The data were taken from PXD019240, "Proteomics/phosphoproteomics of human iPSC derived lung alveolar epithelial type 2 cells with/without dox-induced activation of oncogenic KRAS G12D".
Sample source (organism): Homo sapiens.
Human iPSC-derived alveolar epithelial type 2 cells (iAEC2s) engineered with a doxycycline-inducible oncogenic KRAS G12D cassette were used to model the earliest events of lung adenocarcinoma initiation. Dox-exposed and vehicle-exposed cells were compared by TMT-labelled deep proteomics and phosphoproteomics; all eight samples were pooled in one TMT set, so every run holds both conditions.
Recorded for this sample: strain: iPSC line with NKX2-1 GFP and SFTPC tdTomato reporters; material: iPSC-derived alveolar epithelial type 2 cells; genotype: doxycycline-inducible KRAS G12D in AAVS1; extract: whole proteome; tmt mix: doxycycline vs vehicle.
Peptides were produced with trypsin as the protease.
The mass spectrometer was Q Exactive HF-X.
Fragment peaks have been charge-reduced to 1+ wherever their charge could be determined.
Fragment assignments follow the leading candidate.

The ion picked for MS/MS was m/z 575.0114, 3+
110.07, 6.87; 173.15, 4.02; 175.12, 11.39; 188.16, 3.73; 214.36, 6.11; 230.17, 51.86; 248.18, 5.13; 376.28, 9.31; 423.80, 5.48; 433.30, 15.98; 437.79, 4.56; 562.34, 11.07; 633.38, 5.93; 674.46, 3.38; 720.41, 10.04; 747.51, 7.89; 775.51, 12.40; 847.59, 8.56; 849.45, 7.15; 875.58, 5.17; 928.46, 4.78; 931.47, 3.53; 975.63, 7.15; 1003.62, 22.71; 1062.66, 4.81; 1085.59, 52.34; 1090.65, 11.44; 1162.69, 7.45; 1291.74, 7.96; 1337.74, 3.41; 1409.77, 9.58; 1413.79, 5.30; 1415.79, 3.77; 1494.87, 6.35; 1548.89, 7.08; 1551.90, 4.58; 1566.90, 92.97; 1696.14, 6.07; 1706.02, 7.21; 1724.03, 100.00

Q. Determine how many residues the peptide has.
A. A total of 10 residues.

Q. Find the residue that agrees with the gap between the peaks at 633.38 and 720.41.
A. That is a gap of 87.03, so it matches serine (S) (residue mass 87.03).

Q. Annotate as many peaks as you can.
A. 376.28 y1 +K[TMT6plex] | 433.30 y2 +G | 562.34 y3 +E | 633.38 y4 +A | 720.41 y5 +S | 849.45 y6 +E | 674.46 b2 +[TMT6plex]-SK[TMT6plex] | 775.51 b3 +T | 437.79 b4²⁺ +V | 1003.62 b5 +E | 1090.65 b6 +S | 747.51 a3 | 975.63 a5 | 1062.66 a6 | 230.17 cleaved tag

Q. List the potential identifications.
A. [TMT6plex]-SK[TMT6plex]TVESAEGK[TMT6plex]
Probability correct: 99%

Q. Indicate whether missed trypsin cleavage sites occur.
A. 1: after K2.

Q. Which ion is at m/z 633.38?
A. m/z 633.38 is identified as y4, representing the last 4 residues (AEGK), charge 1+.

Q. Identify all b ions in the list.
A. b2, b3, b4, b5 and b6.

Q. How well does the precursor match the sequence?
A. The theoretical m/z is 575.0117, which gives an error of -0.5 ppm.